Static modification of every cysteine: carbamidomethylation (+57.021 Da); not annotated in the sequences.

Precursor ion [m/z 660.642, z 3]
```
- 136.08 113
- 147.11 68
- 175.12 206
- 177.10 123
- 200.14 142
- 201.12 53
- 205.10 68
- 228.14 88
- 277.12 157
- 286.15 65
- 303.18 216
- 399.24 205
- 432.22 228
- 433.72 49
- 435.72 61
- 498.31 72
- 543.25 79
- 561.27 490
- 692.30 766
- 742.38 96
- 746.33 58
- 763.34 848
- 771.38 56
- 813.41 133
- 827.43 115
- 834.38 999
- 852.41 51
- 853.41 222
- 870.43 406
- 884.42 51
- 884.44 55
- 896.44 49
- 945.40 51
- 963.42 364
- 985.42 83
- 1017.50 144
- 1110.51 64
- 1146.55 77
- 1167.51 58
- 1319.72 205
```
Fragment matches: [(834.38, "y7"), (763.34, "y6"), (692.30, "y5"), (561.27, "y4"), (870.43, "b8"), (963.42, "y8"), (432.22, "y3"), (853.41, "b8-NH3"), (303.18, "y2"), (175.12, "y1"), (399.24, "b3"), (277.12, "internal FE"), (1017.50, "b9"), (813.41, "b7"), (177.10, "internal GF-CO"), (742.38, "b6"), (543.25, "y4-H2O"), (1146.55, "b10"), (498.31, "b4"), (205.10, "internal GF"), (286.15, "y2-NH3"), (1110.51, "y9"), (435.72, "b8²⁺"), (1167.51, "y10"), (945.40, "y8-H2O"), (852.41, "b8-H2O")]
ID: (carb)-NIKVDEAGFEAAMEEQR
Est. probability: 60%
Other possibilities: NIK(carb)VDEAGFEAAMEEQR, probability 25%; something unlisted, probability 15%
Localization is not certain.
Species: Enterobacter cloacae
Measured neutral mass: 1978.904 Da

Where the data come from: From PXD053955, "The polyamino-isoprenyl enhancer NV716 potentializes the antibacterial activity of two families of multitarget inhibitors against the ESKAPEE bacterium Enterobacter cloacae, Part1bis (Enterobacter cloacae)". Taxon: Enterobacter cloacae. Experimental condition: strain: ATCC 23355; material: cell lysate; extract: streptavidin enrichment of click-labelled proteins. The digestion used trypsin. MS instrument: Q Exactive Plus. Peaks come from MaxQuant's processed lists, in which most multiply charged fragments are given as 1+.